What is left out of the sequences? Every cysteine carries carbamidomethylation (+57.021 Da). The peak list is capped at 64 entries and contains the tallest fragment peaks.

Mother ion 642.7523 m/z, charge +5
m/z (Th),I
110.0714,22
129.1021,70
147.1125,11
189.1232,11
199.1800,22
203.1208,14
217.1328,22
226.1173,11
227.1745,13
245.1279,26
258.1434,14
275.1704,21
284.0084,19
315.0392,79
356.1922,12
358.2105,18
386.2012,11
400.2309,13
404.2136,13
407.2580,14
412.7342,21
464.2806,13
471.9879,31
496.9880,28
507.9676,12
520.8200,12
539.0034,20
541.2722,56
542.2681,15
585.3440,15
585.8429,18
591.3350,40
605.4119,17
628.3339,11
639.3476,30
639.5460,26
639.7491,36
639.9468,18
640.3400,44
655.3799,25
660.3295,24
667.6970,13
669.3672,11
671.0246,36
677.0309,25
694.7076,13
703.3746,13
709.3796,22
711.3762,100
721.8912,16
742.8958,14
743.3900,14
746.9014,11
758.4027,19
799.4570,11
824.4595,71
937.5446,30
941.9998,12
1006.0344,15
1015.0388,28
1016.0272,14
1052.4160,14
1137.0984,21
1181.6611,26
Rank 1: KLLLHHANIESAN(+0.98)KDELTPFLLAVHEQK
Chance of being right: 99%
Runners-up: none in contention
Elemental formula: C145H233N39O43
Calculated monoisotopic mass: 3208.7244 Da
Precursor error: +0.2 ppm
Backbone bonds with an ion: 17 of 27
Precursor neutral mass: 3208.725 Da
Order taken from the database: K1-H5, H6-A7, S11-A12, K14-T18
Assigned peaks:
H immonium: 110.07
y1-H2O: 129.10
y1: 147.11
internal LL-CO: 199.18
internal PF-CO: 217.13
internal LL: 227.17
internal PF: 245.13
y2-NH3: 258.14
y2: 275.17
y6 2+: 356.19
internal PFL: 358.21
y3-H2O: 386.20
y3: 404.21
b7 2+: 407.26
y7 2+: 412.73
b8 2+: 464.28
b9 2+: 520.82
y4: 541.27
b10 2+: 585.34
b10 2+ isotope: 585.84
y10 2+: 591.34
b5: 605.41
y16 3+: 628.33
precursor-NH3 5+: 639.35
precursor-NH3 5+ isotope: 639.55
precursor-NH3 5+ 2nd isotope: 639.75
precursor-NH3 5+ 3rd isotope: 639.95
y5: 640.34
b18 3+: 677.03
b19 3+: 709.38
y6: 711.38
b13 2+: 721.89
b20 3+: 758.40
y7: 824.46
y8: 937.54
y16 2+: 942.00
b18-H2O 2+: 1006.03
b18 2+: 1015.04
b20 2+: 1137.10
y10: 1181.66

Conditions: Material from Homo sapiens was analysed. Proteolysis: trypsin. Fragmentation: HCD.